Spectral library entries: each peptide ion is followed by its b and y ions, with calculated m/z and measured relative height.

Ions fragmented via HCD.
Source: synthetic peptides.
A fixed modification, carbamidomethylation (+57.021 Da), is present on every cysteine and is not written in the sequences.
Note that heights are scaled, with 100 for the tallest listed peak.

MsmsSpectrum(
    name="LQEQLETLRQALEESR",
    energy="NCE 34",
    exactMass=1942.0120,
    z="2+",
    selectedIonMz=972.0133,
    mz_array=[175.119, 242.150, 262.151, 371.193, 391.194, 499.251, 520.236, 551.304, 601.828, 612.335, 633.320, 655.857, 666.349, 704.357, 722.891, 741.378, 786.921, 832.416, 842.425, 851.442, 915.471, 955.509, 1111.611, 1202.649, 1239.669, 1310.706, 1331.691, 1423.790, 1552.833, 1681.875, 1768.908],
    intensity_array=[36, 45, 100, 18, 33, 13, 11, 6, 31, 5, 9, 3, 6, 13, 7, 4, 49, 20, 6, 13, 8, 4, 10, 4, 5, 7, 3, 7, 22, 36, 7],
    assignment=["y1", "b2", "y2", "b3", "y3", "b4", "y4", "y9²⁺", "y10²⁺", "b5", "y5", "b11²⁺", "y11²⁺", "y6", "y12²⁺", "b6", "y13²⁺", "y7", "b7", "y14²⁺", "y15²⁺", "b8", "b9", "y10", "b10", "b11", "y11", "b12", "b13", "b14", "b15"]
)

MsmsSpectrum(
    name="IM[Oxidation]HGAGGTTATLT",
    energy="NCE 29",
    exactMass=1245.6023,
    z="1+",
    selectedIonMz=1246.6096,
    mz_array=[398.186, 455.207, 526.244, 583.266, 640.287, 741.335, 842.383, 849.431, 913.420, 986.490, 1014.467, 1127.551, 1133.526],
    intensity_array=[15, 12, 33, 15, 21, 16, 9, 60, 34, 100, 32, 57, 8],
    assignment=["b3", "b4", "b5", "b6", "b7", "b8", "b9", "y10", "b10", "y11", "b11", "b12", "y12"]
)

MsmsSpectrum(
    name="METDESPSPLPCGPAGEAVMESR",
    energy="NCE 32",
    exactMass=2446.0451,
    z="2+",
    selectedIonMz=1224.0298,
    mz_array=[175.119, 261.090, 262.151, 362.138, 391.194, 477.165, 522.234, 606.208, 621.302, 680.803, 692.340, 693.240, 737.345, 785.871, 821.382, 877.914, 878.404, 921.430, 1046.494, 1087.461, 1103.515, 1263.546, 1360.598, 1473.682, 1570.735, 1657.767, 1754.820, 1841.852],
    intensity_array=[14, 10, 9, 2, 5, 3, 11, 3, 3, 21, 10, 5, 6, 6, 2, 8, 11, 5, 35, 4, 16, 49, 100, 34, 28, 4, 19, 3],
    assignment=["y1", "b2", "y2", "b3", "y3", "b4", "y4", "b5", "y5", "y13²⁺", "y6", "b6", "y14²⁺", "y15²⁺", "y7", "y17²⁺", "y8", "y18²⁺", "y10", "b10", "y11", "y12", "y13", "y14", "y15", "y16", "y17", "y18"]
)

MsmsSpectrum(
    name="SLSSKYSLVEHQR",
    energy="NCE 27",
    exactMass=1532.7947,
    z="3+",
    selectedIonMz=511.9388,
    mz_array=[175.119, 201.123, 220.622, 285.143, 288.155, 303.178, 334.677, 377.193, 391.219, 433.735, 434.735, 440.236, 483.269, 516.267, 569.279, 580.315, 616.320, 623.831, 666.346, 667.347, 668.347, 680.349, 723.889, 753.378, 781.432, 866.462, 868.464, 965.530, 1031.527, 1094.573],
    intensity_array=[3, 19, 5, 2, 2, 7, 5, 1, 2, 1, 1, 16, 6, 6, 26, 9, 2, 13, 5, 100, 39, 1, 2, 5, 3, 9, 8, 2, 7, 1],
    assignment=["y1", "b2", "y3²⁺", "y4²⁺", "b3", "y2", "y5²⁺", "b7²⁺", "y6²⁺", "b8²⁺", "y7²⁺", "y3", "b9²⁺", "y8²⁺", "y4", "y9²⁺", "b11²⁺", "y10²⁺", "b6", "y11²⁺", "y5", "b12²⁺", "y12²⁺", "b7", "y6", "b8", "y7", "b9", "y8", "b10"]
)

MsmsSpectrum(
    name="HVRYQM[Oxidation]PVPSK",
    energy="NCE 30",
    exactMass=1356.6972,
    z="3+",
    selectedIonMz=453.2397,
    mz_array=[147.113, 197.121, 234.145, 237.135, 331.198, 342.682, 416.200, 464.727, 514.261, 527.319, 561.292, 606.303, 610.826, 684.358, 831.393, 1027.514],
    intensity_array=[48, 3, 24, 12, 68, 22, 100, 19, 79, 11, 10, 11, 14, 11, 24, 8],
    assignment=["y1", "b3²⁺", "y2", "b2", "y3", "b5²⁺", "b6²⁺", "b7²⁺", "b8²⁺", "y5", "y9²⁺", "b10²⁺", "y10²⁺", "b5", "b6", "b8"]
)

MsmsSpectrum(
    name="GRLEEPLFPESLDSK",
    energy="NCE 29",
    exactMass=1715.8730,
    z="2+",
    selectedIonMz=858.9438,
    mz_array=[147.113, 214.130, 234.145, 349.172, 456.257, 462.256, 549.288, 585.299, 775.383, 795.436, 922.452, 942.504, 1132.589, 1168.600, 1255.632, 1368.716, 1483.743, 1503.758],
    intensity_array=[33, 8, 66, 23, 8, 9, 21, 31, 77, 47, 8, 100, 14, 20, 15, 14, 36, 6],
    assignment=["y1", "b2", "y2", "y3", "b4", "y4", "y5", "b5", "y7", "b7", "y8", "b8", "y10", "b10", "b11", "b12", "b13", "y13"]
)

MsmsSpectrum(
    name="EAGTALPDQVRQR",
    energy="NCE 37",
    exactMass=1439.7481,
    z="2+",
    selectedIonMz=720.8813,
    mz_array=[175.119, 201.087, 258.108, 303.178, 359.156, 430.193, 449.746, 506.288, 541.807, 543.277, 558.347, 592.331, 620.841, 656.360, 686.406, 801.433, 898.485, 1011.569, 1082.607, 1138.585, 1266.644],
    intensity_array=[67, 21, 14, 25, 22, 26, 60, 16, 15, 5, 4, 11, 23, 58, 59, 4, 100, 22, 10, 5, 12],
    assignment=["y1", "b2", "b3", "y2", "b4", "b5", "y7²⁺", "y8²⁺", "y9²⁺", "b6", "y4", "y10²⁺", "y11²⁺", "y12²⁺", "y5", "y6", "y7", "y8", "y9", "b11", "b12"]
)

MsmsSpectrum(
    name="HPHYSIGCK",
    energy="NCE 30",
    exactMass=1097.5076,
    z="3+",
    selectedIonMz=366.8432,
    mz_array=[147.113, 186.593, 235.119, 307.143, 364.165, 372.178, 432.705, 477.249, 564.281],
    intensity_array=[45, 16, 100, 44, 90, 50, 41, 34, 59],
    assignment=["y1", "b3²⁺", "b2", "y2", "y3", "b3", "y7²⁺", "y4", "y5"]
)